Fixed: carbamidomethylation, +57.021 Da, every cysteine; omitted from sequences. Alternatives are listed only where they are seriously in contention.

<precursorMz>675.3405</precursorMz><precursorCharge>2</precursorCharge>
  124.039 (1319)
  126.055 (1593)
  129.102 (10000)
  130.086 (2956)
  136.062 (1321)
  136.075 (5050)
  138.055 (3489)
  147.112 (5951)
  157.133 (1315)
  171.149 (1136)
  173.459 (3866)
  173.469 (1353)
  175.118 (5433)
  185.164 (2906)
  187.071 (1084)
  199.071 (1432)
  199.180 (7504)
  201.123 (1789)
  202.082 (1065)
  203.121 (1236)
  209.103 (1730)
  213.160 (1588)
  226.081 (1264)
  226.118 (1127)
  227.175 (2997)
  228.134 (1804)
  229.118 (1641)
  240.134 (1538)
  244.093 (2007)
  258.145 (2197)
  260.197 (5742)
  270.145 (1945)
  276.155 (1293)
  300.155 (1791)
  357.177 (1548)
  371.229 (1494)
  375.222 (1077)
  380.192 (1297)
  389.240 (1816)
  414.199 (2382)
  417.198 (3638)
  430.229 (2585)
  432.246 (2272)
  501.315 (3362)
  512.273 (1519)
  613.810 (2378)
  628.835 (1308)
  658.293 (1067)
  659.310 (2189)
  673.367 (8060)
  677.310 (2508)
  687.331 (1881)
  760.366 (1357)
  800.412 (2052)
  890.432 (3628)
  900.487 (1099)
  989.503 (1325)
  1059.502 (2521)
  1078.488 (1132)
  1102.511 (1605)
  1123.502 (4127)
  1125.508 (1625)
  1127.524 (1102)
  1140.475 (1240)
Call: IISGGQTM[+15.9949]NPSTK
Confidence: 90%
Competing matches: none in contention
Theoretical neutral mass: 1348.6657 Da
Bonds covered: 5 of 12
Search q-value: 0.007
Measured neutral mass: 1348.666 Da
Peak labels: y_1 = 147.112; y_4 = 432.246; y_11 = 1123.502; b_2 = 227.175; b_4 = 371.229; b_11 = 1102.511; y_1-H2O = 129.102; y_1-NH3 = 130.086; y_11-CH4SO = 1059.502; a_2 = 199.180

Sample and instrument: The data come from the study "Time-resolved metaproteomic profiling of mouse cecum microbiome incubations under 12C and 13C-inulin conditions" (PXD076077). Proteins were digested with trypsin. Measured on Orbitrap Fusion (HCD).